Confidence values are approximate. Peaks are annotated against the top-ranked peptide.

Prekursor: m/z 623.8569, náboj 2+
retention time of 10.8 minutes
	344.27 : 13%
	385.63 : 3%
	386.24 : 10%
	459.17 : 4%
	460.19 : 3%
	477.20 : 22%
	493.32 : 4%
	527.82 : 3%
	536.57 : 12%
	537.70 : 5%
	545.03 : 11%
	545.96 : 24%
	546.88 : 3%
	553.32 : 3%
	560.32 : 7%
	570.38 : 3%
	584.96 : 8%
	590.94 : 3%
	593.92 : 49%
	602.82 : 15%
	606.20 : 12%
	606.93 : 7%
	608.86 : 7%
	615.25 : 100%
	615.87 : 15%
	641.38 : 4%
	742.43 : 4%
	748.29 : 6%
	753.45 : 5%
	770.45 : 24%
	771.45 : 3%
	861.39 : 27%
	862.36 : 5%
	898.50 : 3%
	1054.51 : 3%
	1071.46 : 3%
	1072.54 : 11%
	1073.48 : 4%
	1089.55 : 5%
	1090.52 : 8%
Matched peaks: y4 477.20, y5 606.20, y7 748.29, y8 861.39, b1 386.24, b3 570.38, b4 641.38, b5 770.45, b6 898.50, b8 1072.54, y4-18 459.17, b3-17 553.32, b5-17 753.45, b8-18 1054.51, a5 742.43, b5 isotope 771.45, y8 isotope 862.36, b8 isotope 1073.48
Leading candidate: [TMT6plex]-RIAAEQSSR
Chance of being right: 99%
Close rivals: n/a
Molecular formula: C48[13C]4H92N17[15N]O17 | Matched intensity: 33% | Source protein: Dolichyl-diphosphooligosaccharide--protein glycosyltransferase subunit 2 (Rpn2, A2ACG7) | Protein positions: 596-604 | Observed mass: 1245.699 Da

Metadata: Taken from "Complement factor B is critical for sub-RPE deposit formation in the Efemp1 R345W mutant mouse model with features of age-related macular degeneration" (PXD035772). The sample originates from Mus musculus. Protease used: trypsin. Fragment spectra were generated by CID and measured on Orbitrap Fusion Lumos. Fragment masses are of low resolution, good to about 0.5 m/z.